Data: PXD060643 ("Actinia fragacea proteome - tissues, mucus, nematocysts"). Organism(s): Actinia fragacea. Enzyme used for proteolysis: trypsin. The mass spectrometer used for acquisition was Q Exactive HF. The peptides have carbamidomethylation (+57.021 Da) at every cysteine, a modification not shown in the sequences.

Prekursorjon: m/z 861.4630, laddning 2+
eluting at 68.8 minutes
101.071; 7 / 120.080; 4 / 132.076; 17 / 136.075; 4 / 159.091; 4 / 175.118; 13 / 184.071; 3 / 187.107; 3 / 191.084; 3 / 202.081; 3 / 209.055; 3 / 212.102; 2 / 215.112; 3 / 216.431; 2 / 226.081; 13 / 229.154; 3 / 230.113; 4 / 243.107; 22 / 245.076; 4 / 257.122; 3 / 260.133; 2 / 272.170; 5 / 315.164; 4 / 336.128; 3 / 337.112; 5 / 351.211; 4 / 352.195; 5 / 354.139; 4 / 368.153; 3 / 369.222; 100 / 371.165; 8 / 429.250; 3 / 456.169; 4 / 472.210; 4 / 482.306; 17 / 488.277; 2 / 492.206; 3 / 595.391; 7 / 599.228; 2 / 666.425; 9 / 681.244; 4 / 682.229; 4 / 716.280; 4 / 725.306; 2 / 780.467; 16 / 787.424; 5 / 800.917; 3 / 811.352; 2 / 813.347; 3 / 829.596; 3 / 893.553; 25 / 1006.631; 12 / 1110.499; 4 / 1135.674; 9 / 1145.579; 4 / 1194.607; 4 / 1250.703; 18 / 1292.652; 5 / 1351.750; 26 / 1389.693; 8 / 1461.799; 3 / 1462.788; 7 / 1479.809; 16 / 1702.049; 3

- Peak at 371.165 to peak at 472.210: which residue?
  Observed difference: 101.045. Matching residue: threonine (T). Residue mass: 101.048.

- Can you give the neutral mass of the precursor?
  That works out to 1720.911 Da: (m/z − 1.00728) × 2.

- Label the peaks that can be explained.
  175.118: y1, 272.170: y2, 369.222: y3, 482.306: y4, 595.391: y5, 666.425: y6, 780.467: y7, 893.553: y8, 1006.631: y9, 1135.674: y10, 1250.703: y11, 1351.750: y12, 1479.809: y13, 243.107: b2, 371.165: b3, 472.210: b4, 716.280: b6, 351.211: y3-H2O, 352.195: y3-NH3, 1461.799: y13-H2O, 1462.788: y13-NH3, 226.081: b2-NH3, 354.139: b3-NH3, 811.352: b7-H2O, 1110.499: b10-NH3, 215.112: a2, 212.102: QT-H2O internal, 230.113: QT internal, 245.076: DE internal, 257.122: QQ internal, 101.071: imm(Q)

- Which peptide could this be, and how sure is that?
  NQQTDEILNAILPPR [99%]